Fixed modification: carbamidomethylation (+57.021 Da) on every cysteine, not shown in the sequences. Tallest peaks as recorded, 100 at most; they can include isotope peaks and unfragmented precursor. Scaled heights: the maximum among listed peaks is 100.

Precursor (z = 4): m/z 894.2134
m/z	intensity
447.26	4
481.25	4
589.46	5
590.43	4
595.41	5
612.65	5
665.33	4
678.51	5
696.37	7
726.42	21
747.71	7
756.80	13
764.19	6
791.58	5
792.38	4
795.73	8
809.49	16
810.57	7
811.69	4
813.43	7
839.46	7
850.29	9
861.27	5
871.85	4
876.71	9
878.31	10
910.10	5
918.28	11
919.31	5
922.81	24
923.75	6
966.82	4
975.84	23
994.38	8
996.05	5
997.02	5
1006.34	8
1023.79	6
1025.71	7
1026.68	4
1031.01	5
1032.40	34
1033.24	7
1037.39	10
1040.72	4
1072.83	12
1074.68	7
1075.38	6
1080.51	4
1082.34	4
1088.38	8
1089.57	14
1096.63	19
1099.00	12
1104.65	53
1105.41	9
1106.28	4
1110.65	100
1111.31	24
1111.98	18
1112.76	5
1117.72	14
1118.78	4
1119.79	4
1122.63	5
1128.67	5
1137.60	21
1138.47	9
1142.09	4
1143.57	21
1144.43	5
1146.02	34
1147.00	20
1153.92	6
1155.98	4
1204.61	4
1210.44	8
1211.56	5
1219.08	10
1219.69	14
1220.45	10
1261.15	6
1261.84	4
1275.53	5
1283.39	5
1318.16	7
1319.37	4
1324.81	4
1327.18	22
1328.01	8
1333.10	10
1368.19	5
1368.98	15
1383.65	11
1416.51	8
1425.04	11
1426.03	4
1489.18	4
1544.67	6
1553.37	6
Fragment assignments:
* 589.46 = y5
* 595.41 = b5
* 696.37 = b6
* 726.42 = y6
* 756.80 = b13^2
* 809.49 = b7
* 810.57 = b7 iso1
* 839.46 = y7
* 918.28 = y16^2
* 922.81 = y24^3 or b8
* 975.84 = y17^2
* 1032.40 = y18^2
* 1104.65 = b29-H2O^3 or b29-NH3^3
* 1110.65 = b29^3
* 1137.60 = b10
* 1143.57 = b30^3
* 1146.02 = y20^2
* 1219.08 = b21^2 or y21^2
* 1283.39 = y22^2
* 1333.10 = b23^2
* 1383.65 = y24^2
* 1425.04 = b25^2
Suggested sequence: HSQIETIISQFNLIDNRPESLLDAIHNNDVK (99%)
Chemical formula: C155H249N45O52; Calculated mass: 3572.8223 Da; Precursor mass error: +0.6 ppm; Bond coverage: 15 of 30; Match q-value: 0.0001; Taxon: Staphylococcus aureus; Neutral mass: 3572.824 Da

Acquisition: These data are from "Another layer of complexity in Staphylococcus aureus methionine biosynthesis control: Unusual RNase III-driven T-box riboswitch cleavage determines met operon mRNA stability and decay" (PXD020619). The specimen is from Staphylococcus aureus subsp. aureus str. Newman. The protease used was trypsin. Fragmentation: CID. Fragments were measured at unit resolution, so match them within 0.5 m/z.